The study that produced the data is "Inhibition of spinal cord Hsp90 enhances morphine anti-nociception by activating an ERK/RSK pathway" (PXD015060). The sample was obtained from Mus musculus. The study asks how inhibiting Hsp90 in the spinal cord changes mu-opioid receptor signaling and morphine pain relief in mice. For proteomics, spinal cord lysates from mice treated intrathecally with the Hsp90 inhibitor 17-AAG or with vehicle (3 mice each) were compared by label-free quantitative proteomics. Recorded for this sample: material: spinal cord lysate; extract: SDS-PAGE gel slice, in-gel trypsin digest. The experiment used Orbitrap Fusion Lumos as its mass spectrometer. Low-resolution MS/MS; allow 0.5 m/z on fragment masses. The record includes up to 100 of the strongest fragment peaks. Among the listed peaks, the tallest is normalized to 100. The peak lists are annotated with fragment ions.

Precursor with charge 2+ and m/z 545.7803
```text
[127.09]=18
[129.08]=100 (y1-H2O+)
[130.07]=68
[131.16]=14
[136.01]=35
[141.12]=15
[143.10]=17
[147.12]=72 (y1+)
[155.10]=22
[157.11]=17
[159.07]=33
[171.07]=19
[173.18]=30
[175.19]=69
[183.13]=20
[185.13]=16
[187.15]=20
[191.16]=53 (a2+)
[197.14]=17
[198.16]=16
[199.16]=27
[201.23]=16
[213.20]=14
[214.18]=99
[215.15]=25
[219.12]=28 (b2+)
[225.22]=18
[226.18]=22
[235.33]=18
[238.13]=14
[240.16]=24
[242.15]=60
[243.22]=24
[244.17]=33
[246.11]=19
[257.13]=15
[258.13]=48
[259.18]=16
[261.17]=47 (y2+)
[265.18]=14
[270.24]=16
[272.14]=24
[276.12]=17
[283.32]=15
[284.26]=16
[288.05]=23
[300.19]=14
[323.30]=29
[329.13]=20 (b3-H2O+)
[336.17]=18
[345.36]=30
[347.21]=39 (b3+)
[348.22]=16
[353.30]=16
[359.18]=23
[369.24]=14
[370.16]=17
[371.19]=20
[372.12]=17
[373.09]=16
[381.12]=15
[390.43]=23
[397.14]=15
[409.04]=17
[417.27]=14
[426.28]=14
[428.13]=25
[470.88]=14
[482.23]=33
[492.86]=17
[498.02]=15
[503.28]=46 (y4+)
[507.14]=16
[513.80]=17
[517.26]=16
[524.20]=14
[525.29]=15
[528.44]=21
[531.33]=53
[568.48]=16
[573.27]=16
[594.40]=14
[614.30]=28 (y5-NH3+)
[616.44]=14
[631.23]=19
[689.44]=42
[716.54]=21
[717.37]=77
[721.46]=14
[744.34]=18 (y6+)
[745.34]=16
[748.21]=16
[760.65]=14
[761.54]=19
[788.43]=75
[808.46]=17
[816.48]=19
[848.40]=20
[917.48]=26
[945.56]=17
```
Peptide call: M[Oxidation]AQLQLENK 99%
Modified residues: oxidation on M1; Elemental formula: C45H79N13O16S; Theoretical neutral mass: 1089.5488 Da; Error: -2.6 ppm; Share of listed intensity explained: 18%; From protein: Girdin (Ccdc88a, Q5SNZ0); Residues: 720-728; Taxon: Mus musculus; Neutral mass: 1089.546 Da; Residues whose order the peaks leave open: M1-A2, L4-Q5, L6-E7